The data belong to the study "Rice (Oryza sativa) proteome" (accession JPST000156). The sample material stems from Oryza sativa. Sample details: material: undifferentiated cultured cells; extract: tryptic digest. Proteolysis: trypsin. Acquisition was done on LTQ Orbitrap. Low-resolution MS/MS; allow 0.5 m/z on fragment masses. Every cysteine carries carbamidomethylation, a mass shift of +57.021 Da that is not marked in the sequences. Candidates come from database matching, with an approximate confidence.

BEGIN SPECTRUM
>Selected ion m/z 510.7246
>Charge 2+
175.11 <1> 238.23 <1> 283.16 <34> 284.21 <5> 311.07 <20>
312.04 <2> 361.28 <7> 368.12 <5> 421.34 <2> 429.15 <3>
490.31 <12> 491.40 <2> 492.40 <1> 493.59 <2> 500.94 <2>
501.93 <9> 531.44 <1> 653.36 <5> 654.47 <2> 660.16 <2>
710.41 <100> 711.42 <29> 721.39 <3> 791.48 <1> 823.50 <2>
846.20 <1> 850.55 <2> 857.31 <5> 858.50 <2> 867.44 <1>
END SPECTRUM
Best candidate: YFGYEGER
Confidence: 99%
Competing matches: none close
Mods: none
Formula: C47H61N11O15
Calculated mass: 1019.4349 Da
Error: -0.2 ppm
Share of listed intensity explained: 89%
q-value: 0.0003
Protein: Os01g0150000 protein (P0009G03.2-1, A0A0P0UY87)
Location: 118-125
Residues whose order the peaks leave open: G6-R8
Labelled peaks: 361.28 [y3], 490.31 [y4], 653.36 [y5], 710.41 [y6], 857.31 [y7], 429.15 [y7++], 311.07 [b2], 368.12 [b3], 660.16 [b5], 283.16 [a2], 501.93 [precursor-H2O++], 491.40 [y4 iso1], 654.47 [y5 iso1], 711.42 [y6 iso1], 858.50 [y7 iso1]